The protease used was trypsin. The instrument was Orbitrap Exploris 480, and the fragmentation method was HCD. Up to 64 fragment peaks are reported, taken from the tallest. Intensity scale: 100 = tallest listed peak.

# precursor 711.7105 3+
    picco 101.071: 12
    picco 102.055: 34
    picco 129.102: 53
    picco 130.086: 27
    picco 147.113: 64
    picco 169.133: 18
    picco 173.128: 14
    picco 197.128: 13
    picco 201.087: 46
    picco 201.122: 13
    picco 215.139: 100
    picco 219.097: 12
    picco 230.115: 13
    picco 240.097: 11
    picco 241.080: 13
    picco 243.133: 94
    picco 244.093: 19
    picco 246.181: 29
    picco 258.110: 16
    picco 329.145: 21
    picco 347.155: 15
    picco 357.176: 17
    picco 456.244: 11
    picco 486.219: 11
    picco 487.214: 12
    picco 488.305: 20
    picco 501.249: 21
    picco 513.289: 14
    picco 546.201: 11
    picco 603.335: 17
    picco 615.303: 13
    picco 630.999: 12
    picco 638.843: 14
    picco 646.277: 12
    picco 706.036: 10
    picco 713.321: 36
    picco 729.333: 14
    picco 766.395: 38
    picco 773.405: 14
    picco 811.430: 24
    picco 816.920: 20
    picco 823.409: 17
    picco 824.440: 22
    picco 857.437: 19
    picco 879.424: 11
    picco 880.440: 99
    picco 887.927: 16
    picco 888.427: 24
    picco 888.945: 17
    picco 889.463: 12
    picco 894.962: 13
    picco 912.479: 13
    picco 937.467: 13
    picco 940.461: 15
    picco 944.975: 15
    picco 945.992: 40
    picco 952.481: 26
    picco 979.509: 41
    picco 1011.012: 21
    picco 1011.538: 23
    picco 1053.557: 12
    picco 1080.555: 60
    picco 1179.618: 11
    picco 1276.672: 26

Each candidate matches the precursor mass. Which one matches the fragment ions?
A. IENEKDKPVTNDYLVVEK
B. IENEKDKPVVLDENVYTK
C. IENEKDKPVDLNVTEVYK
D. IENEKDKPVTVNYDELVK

D, namely IENEKDKPVTVNYDELVK.

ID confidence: 0.99
Annotation: 147.113: y1 +K, 246.181: y2 +V, 488.305: y4 +EL, 603.335: y5 +D, 766.395: y6 +Y, 880.440: y7 +N, 979.509: y8 +V, 1080.555: y9 +T, 1179.618: y10 +V, 1276.672: y11 +P, 638.843: y11^2, 945.992: y16^2, 630.999: y16^3, 243.133: b2 +IE, 357.176: b3 +N, 486.219: b4 +E, 857.437: b7 +KDK, 1053.557: b9 +PV, 823.409: b14^2, 887.927: b15^2 +E, 129.102: y1-18, 130.086: y1-17, 937.467: b8-17, 215.139: a2, 706.036: prec-17^3, 169.133: int PV-28, 173.128: int VT-28, 197.128: int PV, 201.122: int VT, 244.093: int EN, 487.214: int NEKD, 102.055: immonium E, 888.427: b15^2 M+1